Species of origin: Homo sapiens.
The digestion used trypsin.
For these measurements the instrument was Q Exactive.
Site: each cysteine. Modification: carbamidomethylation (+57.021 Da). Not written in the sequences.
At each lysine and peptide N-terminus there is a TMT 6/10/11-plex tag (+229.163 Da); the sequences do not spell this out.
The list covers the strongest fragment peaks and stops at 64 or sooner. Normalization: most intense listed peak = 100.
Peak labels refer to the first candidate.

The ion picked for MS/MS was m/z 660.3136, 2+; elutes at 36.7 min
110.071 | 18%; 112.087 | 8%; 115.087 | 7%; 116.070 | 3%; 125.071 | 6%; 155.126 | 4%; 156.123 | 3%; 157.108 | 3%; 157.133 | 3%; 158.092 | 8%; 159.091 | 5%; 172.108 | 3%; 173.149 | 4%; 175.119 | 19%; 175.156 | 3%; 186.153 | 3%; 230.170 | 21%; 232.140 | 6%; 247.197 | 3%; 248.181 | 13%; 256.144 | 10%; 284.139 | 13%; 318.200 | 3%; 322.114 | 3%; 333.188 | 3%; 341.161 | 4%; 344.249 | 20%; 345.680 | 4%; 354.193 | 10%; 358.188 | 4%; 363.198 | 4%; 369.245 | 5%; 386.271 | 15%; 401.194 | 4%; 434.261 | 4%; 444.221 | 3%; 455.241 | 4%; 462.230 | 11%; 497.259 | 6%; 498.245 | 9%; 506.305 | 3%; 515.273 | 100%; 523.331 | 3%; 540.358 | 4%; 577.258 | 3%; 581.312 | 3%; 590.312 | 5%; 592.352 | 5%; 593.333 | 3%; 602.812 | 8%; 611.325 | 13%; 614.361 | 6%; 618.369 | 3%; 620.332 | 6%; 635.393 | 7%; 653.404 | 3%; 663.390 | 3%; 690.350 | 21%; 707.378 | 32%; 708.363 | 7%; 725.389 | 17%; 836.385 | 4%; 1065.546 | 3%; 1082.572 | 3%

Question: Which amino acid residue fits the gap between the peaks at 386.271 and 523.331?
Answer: A residue mass of 137.059, that of histidine (H), matches the observed gap of 137.060.

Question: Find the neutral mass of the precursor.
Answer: The calculation (m/z − 1.00728) × 2 returns 1318.613 Da.

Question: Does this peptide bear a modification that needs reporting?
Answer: Yes, record phosphorylation on S3.

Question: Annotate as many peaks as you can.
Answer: 175.119: y1 | 232.140: y2 | 515.273: y4 | 386.271: b1 | 523.331: b2 | 157.108: y1-H2O | 158.092: y1-NH3 | 401.194: y3-NH3 | 497.259: y4-H2O | 498.245: y4-NH3 | 836.385: y7-H3PO4 | 506.305: b2-NH3 | 592.352: b3-H3PO4 | 707.378: b4-H3PO4 | 354.193: b4-H3PO4++ | 611.325: parent-H3PO4++ | 256.144: PW-CO internal | 284.139: PW internal | 341.161: PWG internal | 110.071: H immonium | 112.087: R-NH3 immonium | 159.091: W immonium | 230.170: tag ion

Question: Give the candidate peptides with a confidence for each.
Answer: RHS[Phospho]DPWGR 99%

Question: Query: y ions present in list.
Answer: y1, y2 and y4.

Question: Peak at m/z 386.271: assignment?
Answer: Ion b1 is the peak at m/z 386.271: the first residue (R), charge 1+.

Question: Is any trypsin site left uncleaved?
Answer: n = 1; after R1.